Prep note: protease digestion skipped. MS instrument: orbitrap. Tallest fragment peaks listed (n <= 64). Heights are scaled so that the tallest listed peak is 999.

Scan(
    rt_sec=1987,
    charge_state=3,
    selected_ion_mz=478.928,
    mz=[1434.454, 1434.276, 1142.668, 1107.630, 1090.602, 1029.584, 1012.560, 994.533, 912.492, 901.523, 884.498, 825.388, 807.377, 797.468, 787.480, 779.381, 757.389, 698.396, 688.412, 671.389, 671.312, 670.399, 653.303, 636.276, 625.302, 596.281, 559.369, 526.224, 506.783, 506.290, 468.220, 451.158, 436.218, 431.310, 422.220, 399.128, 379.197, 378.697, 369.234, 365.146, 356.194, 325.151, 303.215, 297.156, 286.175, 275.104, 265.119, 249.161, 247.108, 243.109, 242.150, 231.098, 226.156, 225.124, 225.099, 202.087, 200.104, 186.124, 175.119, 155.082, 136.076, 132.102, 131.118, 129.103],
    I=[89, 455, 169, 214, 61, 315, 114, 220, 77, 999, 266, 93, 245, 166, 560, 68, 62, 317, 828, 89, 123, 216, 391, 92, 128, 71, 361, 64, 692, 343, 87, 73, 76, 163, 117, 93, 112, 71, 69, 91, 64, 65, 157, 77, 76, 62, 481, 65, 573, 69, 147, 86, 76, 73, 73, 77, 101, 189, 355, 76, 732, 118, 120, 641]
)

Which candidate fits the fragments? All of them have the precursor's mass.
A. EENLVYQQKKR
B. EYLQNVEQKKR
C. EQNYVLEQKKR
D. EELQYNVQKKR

B. Matched fragment ions of the b and y series: 4 for A, 9 for B, 5 for C and 4 for D.

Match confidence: secure, 99%
Fragment ions:
136.076: imm Y
175.119: y1
242.150: int. LQ
243.109: int. QN
265.119: a2
275.104: b2-H2O
303.215: y2
356.194: int. LQN
431.310: y3
506.290: y8-H2O²⁺
506.783: y8-NH3²⁺
559.369: y4
670.399: y5-H2O
671.389: y5-NH3
688.412: y5
787.480: y6
884.498: y7-NH3
901.523: y7
1012.560: y8-NH3
1029.584: y8
1142.668: y9